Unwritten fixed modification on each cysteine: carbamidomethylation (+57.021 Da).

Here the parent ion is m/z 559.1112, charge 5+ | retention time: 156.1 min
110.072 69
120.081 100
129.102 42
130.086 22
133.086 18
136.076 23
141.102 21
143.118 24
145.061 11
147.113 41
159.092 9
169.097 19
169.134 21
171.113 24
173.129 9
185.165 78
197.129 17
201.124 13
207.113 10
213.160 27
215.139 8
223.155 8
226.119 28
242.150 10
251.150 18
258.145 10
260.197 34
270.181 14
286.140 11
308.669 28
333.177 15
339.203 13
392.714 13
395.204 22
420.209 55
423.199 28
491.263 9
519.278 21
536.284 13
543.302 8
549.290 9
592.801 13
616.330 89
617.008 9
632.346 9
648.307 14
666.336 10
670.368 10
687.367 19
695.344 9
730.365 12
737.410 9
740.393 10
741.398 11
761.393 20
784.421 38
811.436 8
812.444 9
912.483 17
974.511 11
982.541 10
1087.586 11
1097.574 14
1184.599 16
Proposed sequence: IGDLHPQIVNLLKSVHN[+0.9840]GAPAPVSGEK, 90%; else IGDLHPQIVNLLKSVHNGAPAPVSGEK isolated at M+1, 5%
Either deamidation, or the instrument picked a heavier isotope.
Modifications: deamidation on N17
Precursor mass error: +6.0 ppm
Explained intensity: 48%
Organism: Homo sapiens
Observed mass: 2790.520 Da
Residues the ladder does not order: I1-G2, L4-H5, P6-Q7, I8-N10, L11-N17, G18-A19, G25-E26
What each peak is (best match): {"y1": 147.113, "y3": 333.177, "y4": 420.209, "y5": 519.278, "y6": 616.330, "y6++": 308.669, "y7": 687.367, "y8": 784.421, "y8++": 392.714, "y10": 912.483, "b2": 171.113, "b3": 286.140, "b5": 536.284, "b7": 761.393, "b10": 1087.586, "y1-H2O": 129.102, "y1-NH3": 130.086, "a2": 143.118, "a3": 258.145, "int(GAP)": 226.119, "int(PQI)": 339.203, "int(GDLH)": 423.199, "Imm-H": 110.072}

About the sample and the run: Material from Homo sapiens was analysed. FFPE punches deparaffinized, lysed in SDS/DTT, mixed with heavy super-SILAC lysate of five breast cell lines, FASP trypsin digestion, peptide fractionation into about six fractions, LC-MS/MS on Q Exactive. Digestion was done with trypsin. Ion dissociation was performed by HCD.